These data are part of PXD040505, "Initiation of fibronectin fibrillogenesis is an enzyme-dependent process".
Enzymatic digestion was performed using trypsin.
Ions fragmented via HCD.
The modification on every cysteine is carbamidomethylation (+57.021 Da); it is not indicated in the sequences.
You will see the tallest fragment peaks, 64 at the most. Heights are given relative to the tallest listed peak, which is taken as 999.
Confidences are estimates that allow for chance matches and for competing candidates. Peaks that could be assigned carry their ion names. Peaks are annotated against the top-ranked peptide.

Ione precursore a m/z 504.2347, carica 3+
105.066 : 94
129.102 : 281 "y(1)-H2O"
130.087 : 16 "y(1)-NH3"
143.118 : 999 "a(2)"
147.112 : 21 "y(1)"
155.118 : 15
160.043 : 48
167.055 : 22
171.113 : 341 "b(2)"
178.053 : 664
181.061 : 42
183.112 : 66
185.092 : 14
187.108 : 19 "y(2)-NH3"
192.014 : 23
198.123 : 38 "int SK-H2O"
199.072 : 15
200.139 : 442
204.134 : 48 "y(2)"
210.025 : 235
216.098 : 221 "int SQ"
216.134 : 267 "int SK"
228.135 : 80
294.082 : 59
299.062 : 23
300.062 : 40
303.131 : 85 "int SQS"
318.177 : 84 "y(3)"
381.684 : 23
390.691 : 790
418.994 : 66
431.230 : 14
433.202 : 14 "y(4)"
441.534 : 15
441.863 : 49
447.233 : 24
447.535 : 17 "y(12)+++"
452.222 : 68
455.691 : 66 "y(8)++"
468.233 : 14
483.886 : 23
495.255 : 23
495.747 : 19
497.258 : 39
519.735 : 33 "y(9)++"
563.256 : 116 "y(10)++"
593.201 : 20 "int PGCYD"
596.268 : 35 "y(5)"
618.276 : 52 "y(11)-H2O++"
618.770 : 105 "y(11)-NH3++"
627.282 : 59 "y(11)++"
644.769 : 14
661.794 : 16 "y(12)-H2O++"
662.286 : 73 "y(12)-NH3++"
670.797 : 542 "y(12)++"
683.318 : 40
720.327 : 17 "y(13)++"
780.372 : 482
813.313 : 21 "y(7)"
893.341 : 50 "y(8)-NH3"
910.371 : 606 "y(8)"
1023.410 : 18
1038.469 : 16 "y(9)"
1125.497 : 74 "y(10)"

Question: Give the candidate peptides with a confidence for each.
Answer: AVSQSKPGCYDNGK (99%)